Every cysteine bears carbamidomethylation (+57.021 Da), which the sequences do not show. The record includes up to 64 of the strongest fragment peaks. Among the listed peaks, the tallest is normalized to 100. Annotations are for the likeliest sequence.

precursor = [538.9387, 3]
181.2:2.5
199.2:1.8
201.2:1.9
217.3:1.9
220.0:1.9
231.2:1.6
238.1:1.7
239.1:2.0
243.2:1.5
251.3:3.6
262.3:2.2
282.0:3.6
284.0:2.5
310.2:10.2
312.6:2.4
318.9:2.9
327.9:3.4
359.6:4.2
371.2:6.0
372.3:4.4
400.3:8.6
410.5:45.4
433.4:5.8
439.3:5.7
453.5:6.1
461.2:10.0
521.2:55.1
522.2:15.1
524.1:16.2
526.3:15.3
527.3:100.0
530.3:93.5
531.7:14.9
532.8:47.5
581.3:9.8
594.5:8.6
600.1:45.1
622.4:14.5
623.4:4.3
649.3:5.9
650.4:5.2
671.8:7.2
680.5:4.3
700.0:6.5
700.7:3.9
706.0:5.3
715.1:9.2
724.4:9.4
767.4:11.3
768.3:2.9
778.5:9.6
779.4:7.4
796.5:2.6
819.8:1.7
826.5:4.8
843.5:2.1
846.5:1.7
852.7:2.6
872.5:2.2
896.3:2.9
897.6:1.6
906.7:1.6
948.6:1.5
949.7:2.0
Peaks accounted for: 581.3 y5 | 410.5 y7^2 | 531.7 y9^2 | 600.1 y10^2 | 400.3 y10^3 | 700.0 y12^2 | 796.5 b7 | 778.5 b7-H2O | 526.3 a5 | 532.8 p-H2O^3
Suggested sequence: ESTVHIETHQNTSK(+4.03) - confident
Modified residues: a SILAC label on K14; Elemental formula: C66H103[2H]4N21O26; Calculated mass: 1613.7947 Da; Matched intensity: 29%; Bonds covered: 5 of 13; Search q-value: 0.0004; Source protein: Ribosome quality control complex subunit NEMF (NEMF, O60524); Measured neutral mass: 1613.794 Da; Residues the ladder does not order: E1-S2, T3-V4, I6-E7, T8-H9, Q10-K14

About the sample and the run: The sample was obtained from Homo sapiens. Sample details: strain: Flp-In T-REx 293; material: cells; time: 3 h induction. Protease for the digest: trypsin. Data were collected on LTQ Orbitrap Elite. Fragment m/z values are accurate only to about 0.5.